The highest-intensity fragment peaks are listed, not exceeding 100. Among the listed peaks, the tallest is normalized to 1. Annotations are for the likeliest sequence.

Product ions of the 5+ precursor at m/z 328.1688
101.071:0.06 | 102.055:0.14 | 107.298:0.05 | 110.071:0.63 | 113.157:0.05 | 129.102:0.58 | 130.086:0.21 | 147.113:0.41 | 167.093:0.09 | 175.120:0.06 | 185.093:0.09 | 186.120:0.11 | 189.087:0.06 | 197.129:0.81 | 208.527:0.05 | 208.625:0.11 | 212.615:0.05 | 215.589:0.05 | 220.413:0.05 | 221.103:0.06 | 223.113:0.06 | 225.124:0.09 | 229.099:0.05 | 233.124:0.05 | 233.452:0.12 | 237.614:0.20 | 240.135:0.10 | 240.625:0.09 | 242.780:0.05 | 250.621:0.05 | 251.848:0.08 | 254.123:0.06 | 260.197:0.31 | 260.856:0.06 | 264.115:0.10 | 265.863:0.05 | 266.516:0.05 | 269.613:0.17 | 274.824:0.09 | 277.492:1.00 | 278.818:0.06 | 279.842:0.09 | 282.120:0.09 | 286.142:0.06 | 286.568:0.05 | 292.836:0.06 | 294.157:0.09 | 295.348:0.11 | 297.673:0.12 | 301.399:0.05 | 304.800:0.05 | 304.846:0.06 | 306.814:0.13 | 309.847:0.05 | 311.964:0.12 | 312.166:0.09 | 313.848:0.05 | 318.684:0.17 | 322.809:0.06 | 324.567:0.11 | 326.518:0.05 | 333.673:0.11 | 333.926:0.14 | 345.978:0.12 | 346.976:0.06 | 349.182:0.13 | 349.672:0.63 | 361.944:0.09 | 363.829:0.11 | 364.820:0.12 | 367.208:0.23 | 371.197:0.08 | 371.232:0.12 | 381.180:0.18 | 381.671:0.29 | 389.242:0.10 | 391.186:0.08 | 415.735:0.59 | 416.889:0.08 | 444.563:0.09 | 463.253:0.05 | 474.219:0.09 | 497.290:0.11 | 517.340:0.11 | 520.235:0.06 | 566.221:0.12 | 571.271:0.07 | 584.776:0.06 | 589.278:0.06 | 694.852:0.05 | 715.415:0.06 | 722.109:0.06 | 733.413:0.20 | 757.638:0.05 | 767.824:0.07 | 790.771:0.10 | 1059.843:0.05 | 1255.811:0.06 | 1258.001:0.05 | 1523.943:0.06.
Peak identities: 147.113 y1 +K, 260.197 y2 +I, 389.242 y3 +E, 517.340 y4 +K, 733.413 y6 +SE, 367.208 y6^2, 415.735 y7^2 +P, 277.492 y7^3, 371.197 y10^3 +SGH, 129.102 y1-H2O, 130.086 y1-NH3, 371.232 y3-H2O, 186.120 y3-H2O^2, 225.124 b2-NH3, 101.071 a1, 324.567 prec-H2O^5, 282.120 HSG internal, 474.219 SEKE internal, 571.271 PSEKE internal, 102.055 imm E, 110.071 imm H
ID: QLM[Oxidation]HSGHPSEKEIK
Chance of being right: 99%
Modified residues: oxidation on M3
Molecular formula: C69H113N21O23S
Calculated monoisotopic mass: 1635.8039 Da
Matched intensity: 40%
Source protein: Spectrin beta chain, non-erythrocytic 1 (SPTBN1, Q01082)
Species: Homo sapiens

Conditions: The sample is from Homo sapiens. Digested with trypsin. Fragmentation technique: HCD.